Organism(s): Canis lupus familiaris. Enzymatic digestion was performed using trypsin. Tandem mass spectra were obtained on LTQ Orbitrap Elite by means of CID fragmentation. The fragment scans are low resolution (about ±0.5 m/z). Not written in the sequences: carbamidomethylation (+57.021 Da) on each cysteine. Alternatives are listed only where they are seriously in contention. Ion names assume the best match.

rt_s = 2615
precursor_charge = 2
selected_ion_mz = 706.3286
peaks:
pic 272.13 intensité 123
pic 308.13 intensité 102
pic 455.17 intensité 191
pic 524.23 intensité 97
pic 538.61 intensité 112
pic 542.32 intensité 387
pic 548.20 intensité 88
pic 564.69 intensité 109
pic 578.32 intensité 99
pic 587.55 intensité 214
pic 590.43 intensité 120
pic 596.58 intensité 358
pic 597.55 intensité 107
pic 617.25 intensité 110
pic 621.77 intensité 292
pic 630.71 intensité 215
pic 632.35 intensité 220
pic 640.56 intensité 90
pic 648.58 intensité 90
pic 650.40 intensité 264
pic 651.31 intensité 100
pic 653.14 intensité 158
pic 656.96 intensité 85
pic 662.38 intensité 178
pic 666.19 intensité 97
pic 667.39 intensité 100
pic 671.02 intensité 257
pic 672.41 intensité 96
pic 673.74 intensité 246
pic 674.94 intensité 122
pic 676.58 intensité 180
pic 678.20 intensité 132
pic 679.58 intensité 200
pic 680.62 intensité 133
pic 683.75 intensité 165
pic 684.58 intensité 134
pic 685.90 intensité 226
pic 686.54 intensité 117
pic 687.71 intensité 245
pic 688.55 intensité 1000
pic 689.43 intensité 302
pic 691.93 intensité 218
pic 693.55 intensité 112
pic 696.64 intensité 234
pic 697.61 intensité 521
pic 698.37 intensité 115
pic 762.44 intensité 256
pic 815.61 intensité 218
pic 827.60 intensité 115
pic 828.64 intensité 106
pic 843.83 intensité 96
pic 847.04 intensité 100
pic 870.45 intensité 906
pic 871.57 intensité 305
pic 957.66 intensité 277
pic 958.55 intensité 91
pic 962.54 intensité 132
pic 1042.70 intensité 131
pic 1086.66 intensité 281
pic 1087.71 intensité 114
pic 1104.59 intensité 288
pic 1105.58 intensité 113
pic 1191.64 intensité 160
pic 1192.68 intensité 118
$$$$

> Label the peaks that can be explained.
ion	m/z
y3+ +SSD	308.13
y4+ +F	455.17
y5+ +S	542.32
y7+ +GY	762.44
y9+ +SI	962.54
y12++ +NVH	656.96
b6+	650.40
b8+ +GY	870.45
b9+ +S	957.66
b10+ +F	1104.59
b11+ +S	1191.64
b11++	596.58
y5-H2O+	524.23
b6-H2O+	632.35
b10-H2O+	1086.66
prec-H2O++	697.61
b6+ iso1	651.31
b8+ iso1	871.57
b9+ iso1	958.55
b10-H2O+ iso1	1087.71
b10+ iso1	1105.58
b11+ iso1	1192.68

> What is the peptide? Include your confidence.
VNVHSIGYSFSSD
Certainty: 99%
Alternative assignments: none close